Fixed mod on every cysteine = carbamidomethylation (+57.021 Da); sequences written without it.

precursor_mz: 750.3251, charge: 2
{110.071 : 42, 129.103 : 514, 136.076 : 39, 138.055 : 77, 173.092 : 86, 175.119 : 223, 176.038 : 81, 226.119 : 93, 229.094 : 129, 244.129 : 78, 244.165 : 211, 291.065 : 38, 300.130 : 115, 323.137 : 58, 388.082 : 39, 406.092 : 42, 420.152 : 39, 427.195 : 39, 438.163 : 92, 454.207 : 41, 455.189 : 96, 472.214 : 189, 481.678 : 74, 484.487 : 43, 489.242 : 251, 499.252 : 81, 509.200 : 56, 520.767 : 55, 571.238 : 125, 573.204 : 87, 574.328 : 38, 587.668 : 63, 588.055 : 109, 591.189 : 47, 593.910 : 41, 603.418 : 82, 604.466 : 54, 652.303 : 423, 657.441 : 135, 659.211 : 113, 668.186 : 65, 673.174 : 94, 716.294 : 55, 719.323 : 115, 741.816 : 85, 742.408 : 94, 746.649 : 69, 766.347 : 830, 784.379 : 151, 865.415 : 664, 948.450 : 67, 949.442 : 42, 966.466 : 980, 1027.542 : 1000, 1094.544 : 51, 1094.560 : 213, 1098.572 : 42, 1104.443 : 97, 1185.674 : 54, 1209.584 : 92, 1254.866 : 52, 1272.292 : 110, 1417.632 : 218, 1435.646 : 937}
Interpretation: [+27.9949]-M[+15.9949]DDKTVNYGQER, very likely
Formula: C60H94N18O25S | Calculated monoisotopic mass: 1498.6358 Da | Precursor error: -0.1 ppm | Explained intensity: 44% | Residues whose order the peaks leave open: G9-E11
Fragment assignments:
175.119,y1
489.242,y4
652.303,y5
766.347,y6
865.415,y7
966.466,y8
1094.560,y9
1209.584,y10
176.038,b1
291.065,b2
406.092,b3
472.214,y4-NH3
948.450,y8-H2O
949.442,y8-NH3
388.082,b3-H2O
571.238,b5-CH4SO
716.294,b6-H2O
741.816,p-NH3++
244.129,internal DK
136.076,imm Y

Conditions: The sample was sourced from Trypanosoma brucei. Experimental condition: material: cells; time: bloodstream form. Digest: trypsin. The data come from Q Exactive. Multiply charged fragments may be listed at their singly charged m/z, since the data were charge-deconvoluted.